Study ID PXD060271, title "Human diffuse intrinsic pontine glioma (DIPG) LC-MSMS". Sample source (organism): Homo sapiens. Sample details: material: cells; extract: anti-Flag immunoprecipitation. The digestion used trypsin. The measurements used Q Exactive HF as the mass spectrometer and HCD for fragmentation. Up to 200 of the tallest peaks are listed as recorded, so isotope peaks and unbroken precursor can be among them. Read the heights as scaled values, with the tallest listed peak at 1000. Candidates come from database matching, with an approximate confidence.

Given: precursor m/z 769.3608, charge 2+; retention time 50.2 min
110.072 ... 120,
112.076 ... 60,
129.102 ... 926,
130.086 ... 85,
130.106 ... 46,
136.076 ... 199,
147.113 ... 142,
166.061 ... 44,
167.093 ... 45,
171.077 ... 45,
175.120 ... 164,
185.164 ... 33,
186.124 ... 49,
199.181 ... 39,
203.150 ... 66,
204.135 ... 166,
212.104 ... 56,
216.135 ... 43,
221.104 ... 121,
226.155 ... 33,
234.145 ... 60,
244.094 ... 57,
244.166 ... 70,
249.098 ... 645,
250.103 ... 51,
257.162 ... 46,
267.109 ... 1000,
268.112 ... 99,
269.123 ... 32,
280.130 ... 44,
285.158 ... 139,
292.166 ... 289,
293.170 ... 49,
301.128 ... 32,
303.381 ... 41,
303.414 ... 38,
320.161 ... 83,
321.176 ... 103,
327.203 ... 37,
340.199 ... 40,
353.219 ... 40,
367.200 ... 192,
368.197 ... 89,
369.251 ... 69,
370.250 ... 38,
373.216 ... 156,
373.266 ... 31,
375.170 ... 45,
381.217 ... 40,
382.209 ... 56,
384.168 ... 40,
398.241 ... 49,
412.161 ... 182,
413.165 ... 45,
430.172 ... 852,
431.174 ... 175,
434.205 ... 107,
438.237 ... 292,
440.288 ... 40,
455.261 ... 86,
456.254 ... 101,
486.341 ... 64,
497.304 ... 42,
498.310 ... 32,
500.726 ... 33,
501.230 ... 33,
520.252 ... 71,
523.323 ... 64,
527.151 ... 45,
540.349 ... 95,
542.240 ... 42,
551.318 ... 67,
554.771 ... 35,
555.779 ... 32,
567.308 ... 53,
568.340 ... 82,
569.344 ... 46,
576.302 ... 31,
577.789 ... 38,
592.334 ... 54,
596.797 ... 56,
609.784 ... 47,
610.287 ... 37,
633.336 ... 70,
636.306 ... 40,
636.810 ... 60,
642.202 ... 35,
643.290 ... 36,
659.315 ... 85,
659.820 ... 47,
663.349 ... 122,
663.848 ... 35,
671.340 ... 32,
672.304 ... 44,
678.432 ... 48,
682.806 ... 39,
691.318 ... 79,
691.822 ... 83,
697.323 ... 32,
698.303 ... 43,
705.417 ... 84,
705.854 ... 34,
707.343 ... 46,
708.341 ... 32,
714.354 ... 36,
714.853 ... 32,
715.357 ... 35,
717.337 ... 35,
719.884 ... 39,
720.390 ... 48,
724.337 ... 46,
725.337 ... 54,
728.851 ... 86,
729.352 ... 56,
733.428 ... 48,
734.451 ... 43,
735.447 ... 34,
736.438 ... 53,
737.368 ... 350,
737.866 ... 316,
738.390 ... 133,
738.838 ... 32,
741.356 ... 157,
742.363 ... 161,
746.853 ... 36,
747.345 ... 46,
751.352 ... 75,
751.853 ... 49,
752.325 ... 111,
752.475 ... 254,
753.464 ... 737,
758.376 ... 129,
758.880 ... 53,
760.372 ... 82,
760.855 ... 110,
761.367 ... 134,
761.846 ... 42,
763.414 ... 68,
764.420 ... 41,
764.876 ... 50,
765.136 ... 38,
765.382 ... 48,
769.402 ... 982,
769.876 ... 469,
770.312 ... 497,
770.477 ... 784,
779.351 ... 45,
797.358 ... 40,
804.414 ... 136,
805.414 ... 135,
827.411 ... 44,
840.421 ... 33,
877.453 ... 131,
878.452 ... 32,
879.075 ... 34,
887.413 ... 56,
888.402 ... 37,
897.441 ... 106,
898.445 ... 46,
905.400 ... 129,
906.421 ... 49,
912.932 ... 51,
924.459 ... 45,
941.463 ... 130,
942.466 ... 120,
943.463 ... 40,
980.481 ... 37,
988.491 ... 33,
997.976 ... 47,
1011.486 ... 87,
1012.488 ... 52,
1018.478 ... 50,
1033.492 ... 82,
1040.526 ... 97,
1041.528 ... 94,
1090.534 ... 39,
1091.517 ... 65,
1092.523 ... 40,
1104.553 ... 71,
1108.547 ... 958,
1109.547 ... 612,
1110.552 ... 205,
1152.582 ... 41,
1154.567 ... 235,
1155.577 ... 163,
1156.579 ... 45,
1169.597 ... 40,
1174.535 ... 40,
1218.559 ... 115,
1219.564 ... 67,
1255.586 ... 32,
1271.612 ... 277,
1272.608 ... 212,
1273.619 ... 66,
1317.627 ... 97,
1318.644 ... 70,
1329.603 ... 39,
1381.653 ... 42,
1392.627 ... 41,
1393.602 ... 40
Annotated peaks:
y1 +K 147.113
y2 +G 204.135
y3 +Y 367.200
y5 +TV 567.308
y6 +C(pam) 741.356
y7 +V 840.421
y8 +G 897.441
y9 +N 1011.486
y10 +P 1108.547
y10^2 554.771
y11 +Y 1271.612
y11^2 636.306
b2 +EH 267.109
b3 +Y 430.172
b6 +PNG 698.303
b7 +V 797.358
y1-H2O 129.102
y1-NH3 130.086
y2-H2O 186.124
y6-NH3 724.337
y10-H2O 1090.534
y10-NH3 1091.517
b2-H2O 249.098
b3-H2O 412.161
b7-H2O 779.351
precursor-NH3^2 760.855
int PNG 269.123
int VYG 320.161
int YPN 375.170
int PNGVC(pam) 542.240
int PNGVC(pam)T 643.290
immonium H 110.072
immonium Y 136.076
y1-H2O isotope 130.106
b2-H2O isotope 250.103
b2 isotope 268.112
b3-H2O isotope 413.165
b3 isotope 431.174
y11^2 isotope 636.810
y8 isotope 898.445
y9 isotope 1012.488
y10-NH3 isotope 1092.523
y10 isotope 1109.547
y10 2nd isotope 1110.552
y11 isotope 1272.608
y11 2nd isotope 1273.619
Call: EHYPNGVC(pam)TVYGK 90%
Mods: propionamide on C8
Elemental formula: C68H100N18O21S
Calculated monoisotopic mass: 1536.7031 Da
Backbone bonds with an ion: 10 of 12
From protein: F-actin-capping protein subunit alpha-2 (CAPZA2, P47755)
Stretches of unproven order: E1-H2, T9-V10